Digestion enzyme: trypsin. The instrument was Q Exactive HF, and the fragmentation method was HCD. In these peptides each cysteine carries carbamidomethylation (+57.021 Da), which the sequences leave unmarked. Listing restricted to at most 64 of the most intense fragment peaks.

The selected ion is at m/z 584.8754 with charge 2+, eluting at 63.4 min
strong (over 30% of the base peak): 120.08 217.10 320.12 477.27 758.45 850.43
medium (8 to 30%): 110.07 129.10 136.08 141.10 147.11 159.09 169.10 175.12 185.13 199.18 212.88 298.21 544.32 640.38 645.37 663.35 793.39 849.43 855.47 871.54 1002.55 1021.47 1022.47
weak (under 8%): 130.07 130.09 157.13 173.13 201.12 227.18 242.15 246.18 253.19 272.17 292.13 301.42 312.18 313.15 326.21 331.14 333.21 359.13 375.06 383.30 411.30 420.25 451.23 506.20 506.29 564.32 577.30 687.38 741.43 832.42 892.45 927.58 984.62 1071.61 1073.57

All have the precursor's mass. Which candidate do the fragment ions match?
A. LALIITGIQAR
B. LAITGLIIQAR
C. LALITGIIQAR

Answer: A

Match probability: 99%
Ions assigned: 758.45 -> y(7), 645.37 -> y(6), 298.21 -> b(3), 185.13 -> b(2), 871.54 -> y(8), 544.32 -> y(5), 175.12 -> y(1), 157.13 -> a(2), 411.30 -> b(4), 741.43 -> y(7)-NH3, 984.62 -> y(9), 383.30 -> a(4)